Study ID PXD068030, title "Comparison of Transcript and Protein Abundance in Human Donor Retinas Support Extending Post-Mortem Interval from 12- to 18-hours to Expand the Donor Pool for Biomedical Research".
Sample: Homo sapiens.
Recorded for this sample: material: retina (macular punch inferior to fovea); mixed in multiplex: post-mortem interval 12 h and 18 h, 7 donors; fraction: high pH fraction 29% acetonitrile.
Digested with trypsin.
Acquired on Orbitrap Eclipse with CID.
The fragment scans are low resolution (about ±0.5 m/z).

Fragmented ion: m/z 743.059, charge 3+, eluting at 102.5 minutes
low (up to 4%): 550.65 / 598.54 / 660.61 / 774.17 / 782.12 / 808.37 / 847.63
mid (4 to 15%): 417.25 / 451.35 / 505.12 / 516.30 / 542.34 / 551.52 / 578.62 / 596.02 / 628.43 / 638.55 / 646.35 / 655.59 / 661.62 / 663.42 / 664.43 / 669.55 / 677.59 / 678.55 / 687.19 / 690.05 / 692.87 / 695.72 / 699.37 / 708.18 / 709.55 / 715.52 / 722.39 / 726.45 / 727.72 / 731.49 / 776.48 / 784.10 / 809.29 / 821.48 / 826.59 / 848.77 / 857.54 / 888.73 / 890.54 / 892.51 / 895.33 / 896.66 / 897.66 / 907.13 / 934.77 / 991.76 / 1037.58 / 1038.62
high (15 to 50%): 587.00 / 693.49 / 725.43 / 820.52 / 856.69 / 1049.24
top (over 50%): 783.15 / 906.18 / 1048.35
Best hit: (+304.21)-VEGTEPTTAFNLFVGNLN
How sure: very likely, 90%
Next best: none
Theoretical neutral mass: 2226.1493 Da | Explained intensity: 57% | Bond coverage: 10 of 17 | Protein: Nucleolin (NCL, P19338) | Species: Homo sapiens | Measured neutral mass: 2226.155 Da | Termini: one end was not made by the enzyme | Order taken from the database: V1-E5, P6-A9
Ion assignments: 417.25 y4, 516.30 y5, 587.00 b9-H2O^2, 596.02 b9^2, 663.42 y6, 664.43 y6+i, 669.55 b10^2, 776.48 y7, 783.15 b12^2, 820.52 b5, 821.48 b5+i, 856.69 b13^2, 890.54 y8, 906.18 b14^2, 934.77 b15^2, 991.76 b16^2, 1037.58 y9, 1038.62 y9+i, 1048.35 b17^2